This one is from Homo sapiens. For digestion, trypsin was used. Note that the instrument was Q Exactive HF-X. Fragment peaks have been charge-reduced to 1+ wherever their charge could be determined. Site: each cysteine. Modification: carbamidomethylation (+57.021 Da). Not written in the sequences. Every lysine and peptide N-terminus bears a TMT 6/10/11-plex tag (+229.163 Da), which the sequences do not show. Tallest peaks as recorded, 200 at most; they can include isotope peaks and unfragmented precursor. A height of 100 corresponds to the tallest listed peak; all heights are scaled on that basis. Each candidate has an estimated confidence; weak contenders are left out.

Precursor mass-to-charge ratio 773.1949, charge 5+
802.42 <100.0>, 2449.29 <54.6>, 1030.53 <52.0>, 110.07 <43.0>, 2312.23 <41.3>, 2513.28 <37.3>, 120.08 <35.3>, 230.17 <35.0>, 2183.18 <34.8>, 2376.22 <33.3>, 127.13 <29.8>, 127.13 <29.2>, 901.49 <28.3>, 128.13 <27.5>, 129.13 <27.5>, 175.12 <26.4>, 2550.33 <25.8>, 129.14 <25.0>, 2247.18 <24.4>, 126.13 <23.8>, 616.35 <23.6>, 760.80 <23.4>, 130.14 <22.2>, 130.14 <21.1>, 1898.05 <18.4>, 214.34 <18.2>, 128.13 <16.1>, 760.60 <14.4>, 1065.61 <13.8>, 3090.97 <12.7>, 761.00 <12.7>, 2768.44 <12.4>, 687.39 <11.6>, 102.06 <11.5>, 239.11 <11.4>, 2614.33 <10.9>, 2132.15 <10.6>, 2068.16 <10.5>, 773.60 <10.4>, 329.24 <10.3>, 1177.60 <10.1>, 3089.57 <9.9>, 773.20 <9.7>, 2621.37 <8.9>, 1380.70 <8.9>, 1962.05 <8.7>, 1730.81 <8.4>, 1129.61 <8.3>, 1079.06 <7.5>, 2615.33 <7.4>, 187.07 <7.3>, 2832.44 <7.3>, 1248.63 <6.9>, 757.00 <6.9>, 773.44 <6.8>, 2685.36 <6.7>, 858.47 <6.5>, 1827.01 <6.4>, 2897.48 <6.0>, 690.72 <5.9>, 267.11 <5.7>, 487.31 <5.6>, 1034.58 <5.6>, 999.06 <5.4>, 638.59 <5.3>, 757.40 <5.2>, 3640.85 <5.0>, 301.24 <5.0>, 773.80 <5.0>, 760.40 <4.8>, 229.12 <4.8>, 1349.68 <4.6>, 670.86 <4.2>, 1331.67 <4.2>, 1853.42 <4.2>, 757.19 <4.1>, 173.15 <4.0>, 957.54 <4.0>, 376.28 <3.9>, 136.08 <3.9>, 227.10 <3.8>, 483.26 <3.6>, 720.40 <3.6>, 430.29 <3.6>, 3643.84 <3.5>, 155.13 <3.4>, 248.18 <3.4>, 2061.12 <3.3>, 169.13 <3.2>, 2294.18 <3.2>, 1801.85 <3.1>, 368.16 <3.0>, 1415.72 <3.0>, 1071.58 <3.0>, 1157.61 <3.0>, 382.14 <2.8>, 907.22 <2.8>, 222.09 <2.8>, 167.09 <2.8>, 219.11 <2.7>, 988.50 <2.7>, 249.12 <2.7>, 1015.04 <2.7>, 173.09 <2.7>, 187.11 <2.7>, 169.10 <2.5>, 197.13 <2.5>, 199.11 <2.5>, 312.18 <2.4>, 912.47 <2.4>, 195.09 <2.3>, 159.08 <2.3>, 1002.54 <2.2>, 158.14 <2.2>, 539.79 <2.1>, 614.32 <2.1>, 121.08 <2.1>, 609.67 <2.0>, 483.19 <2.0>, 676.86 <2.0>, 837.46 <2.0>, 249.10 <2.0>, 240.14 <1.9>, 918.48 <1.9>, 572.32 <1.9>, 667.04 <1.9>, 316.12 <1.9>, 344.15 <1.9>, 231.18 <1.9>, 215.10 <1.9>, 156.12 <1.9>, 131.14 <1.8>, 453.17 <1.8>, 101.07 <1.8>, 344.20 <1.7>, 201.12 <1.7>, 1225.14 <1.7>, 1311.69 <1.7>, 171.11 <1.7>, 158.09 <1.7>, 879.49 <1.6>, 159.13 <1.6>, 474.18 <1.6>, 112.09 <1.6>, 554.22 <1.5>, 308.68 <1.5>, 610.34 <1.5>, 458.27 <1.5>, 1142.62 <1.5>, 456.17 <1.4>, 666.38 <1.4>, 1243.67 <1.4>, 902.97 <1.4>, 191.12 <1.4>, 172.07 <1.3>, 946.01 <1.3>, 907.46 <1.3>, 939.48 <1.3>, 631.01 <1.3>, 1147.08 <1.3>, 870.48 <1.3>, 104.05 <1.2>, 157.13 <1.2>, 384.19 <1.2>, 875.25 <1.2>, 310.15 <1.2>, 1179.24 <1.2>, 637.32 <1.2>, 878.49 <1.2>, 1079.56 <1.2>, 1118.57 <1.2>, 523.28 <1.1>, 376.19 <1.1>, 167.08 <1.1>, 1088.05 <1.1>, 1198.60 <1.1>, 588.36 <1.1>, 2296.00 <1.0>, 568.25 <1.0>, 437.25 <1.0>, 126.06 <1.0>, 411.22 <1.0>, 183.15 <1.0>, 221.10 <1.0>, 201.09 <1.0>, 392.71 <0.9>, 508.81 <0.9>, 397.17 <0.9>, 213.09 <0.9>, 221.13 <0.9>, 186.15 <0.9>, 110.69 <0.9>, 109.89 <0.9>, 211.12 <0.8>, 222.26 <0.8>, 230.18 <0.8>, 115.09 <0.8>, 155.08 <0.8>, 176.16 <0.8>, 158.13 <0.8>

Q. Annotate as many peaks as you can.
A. 175.12 y1 +R, 312.18 y2 +H, 1129.61 y7, 946.01 y12++, 631.01 y12+++, 1962.05 y13 +A, 2061.12 y14 +V, 2132.15 y15 +A, 2247.18 y16 +D, 2376.22 y17 +E, 2513.28 y18 +H, 2614.33 y19 +T, 2685.36 y20 +A, 2832.44 y21 +F, 329.24 b1 +V, 430.29 b2 +T, 487.31 b3 +G, 616.35 b4 +E, 687.39 b5 +A, 802.42 b6 +D, 901.49 b7 +V, 1030.53 b8 +E, 1177.60 b9 +F, 1248.63 b10 +A, 1349.68 b11 +T, 1730.81 b14 +HED, 1801.85 b15 +A, 158.09 y1-NH3, 523.28 y4-CH4SO, 637.32 y5-CH4SO, 1065.61 y7-CH4SO, 614.32 y8-NH3++, 1827.01 y12-CH4SO, 1898.05 y13-CH4SO, 2068.16 y15-CH4SO, 2183.18 y16-CH4SO, 2312.23 y17-CH4SO, 2449.29 y18-CH4SO, 2550.33 y19-CH4SO, 2621.37 y20-CH4SO, 2768.44 y21-CH4SO, 2897.48 y22-CH4SO, 1331.67 b11-H2O, 301.24 a1, 588.36 a4, 1002.54 a8, 760.40 prec-CH4SO^5, 773.20 prec^5, 155.08 int(AT-H2O), 159.08 int(TG), 171.11 int(AV), 173.09 int(AT), 187.07 int(GE), 187.11 int(DV-CO), 191.12 int(FA-CO), 201.09 int(EA), 201.12 int(VE-CO), 211.12 int(TH-CO), 215.10 int(DV), 219.11 int(FA), 221.10 int(TH-H2O), 229.12 int(VE), 239.11 int(TH), 249.10 int(HE-H2O), 267.11 int(HE), 310.15 int(ATH), 316.12 int(EAD), 344.15 int(DVE), 368.16 int(THE), 376.19 int(VEF), 382.14 int(HED), 453.17 int(HEDA), 483.19 int(THED), 101.07 immonium Q, 102.06 immonium E, 104.05 immonium M, 110.07 immonium H, 112.09 immonium R-NH3, 120.08 immonium F, 230.17 whole tag, 126.13 reporter ion, 127.13 reporter ion, 127.13 reporter ion, 128.13 reporter ion, 128.13 reporter ion, 129.13 reporter ion, 129.14 reporter ion, 130.14 reporter ion, 130.14 reporter ion, 131.14 reporter ion, 121.08 immonium F iso1, 231.18 whole tag iso1, 760.60 prec-CH4SO^5 iso1, 760.80 prec-CH4SO^5 iso2, 761.00 prec-CH4SO^5 iso3, 2615.33 y19 iso1

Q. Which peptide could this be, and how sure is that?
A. VTGEADVEFATHEDAVAAMSKDKANM[+15.9949]QHR
ID confidence: highly likely, 95%

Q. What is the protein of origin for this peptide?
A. Heterogeneous nuclear ribonucleoprotein H (HNRNPH1, P31943), residues 327 to 355.

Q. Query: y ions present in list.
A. y1, y2, y7, y12, y13, y14, y15, y16, y17, y18, y19, y20 and y21.

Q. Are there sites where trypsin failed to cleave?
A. Yes, 2; the enzyme did not cut after K21 and K23.